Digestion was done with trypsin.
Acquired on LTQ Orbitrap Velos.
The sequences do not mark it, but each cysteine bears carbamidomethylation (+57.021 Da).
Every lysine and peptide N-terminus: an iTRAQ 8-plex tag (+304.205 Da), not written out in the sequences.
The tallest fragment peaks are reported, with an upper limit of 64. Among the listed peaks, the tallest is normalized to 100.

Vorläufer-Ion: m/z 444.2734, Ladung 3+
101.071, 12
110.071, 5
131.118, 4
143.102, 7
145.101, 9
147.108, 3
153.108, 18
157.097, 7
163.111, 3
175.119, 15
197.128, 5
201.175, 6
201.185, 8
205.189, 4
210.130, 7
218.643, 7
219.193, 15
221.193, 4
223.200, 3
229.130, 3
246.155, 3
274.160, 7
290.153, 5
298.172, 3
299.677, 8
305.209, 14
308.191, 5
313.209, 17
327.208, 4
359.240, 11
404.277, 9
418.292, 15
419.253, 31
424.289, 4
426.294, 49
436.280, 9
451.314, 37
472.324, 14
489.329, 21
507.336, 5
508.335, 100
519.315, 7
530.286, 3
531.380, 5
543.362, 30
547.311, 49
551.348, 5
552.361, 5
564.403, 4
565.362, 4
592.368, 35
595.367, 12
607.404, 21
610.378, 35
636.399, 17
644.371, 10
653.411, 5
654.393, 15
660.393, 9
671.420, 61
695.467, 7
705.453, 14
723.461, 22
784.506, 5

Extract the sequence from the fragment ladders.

The neutral mass of the precursor (m/z 444.2734, 3+) is 1329.798 Da.

y series | from C-terminus | start H2O + H+ (19.018):
y1 175.119: +156.101 = R
y2 246.155: +71.036 = A
y3 359.240: +113.085 = L/I
y4 472.324: +113.084 = L/I
y5 543.362: +71.038 = A
y6 671.420: +128.058 = Q
y7 784.506: +113.086 = L/I
Interval from the last y ion to the full peptide (MH+): 546.30 = a gap, perhaps N + Q, after taking off the terminal +304.21

b series (read from the N-terminus; start 1.007, a proton):
b1 419.253: +418.246 = N with the terminal +304.21
b2 547.311: +128.058 = Q
b3 660.393: +113.082 = L/I

Peptide matched to the spectrum: NQIQAILAR, computed mass 1329.804 Da. The steps do not tell L from I, so the letters chosen there are not shown by the ladders.

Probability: 99%
Annotation: 101.071 Q immonium, 175.119 y1, 229.130 y2-NH3, 246.155 y2, 359.240 y3, 419.253 b1, 472.324 y4, 519.315 a2, 530.286 b2-NH3, 543.362 y5, 547.311 b2, 654.393 y6-NH3, 660.393 b3, 671.420 y6, 784.506 y7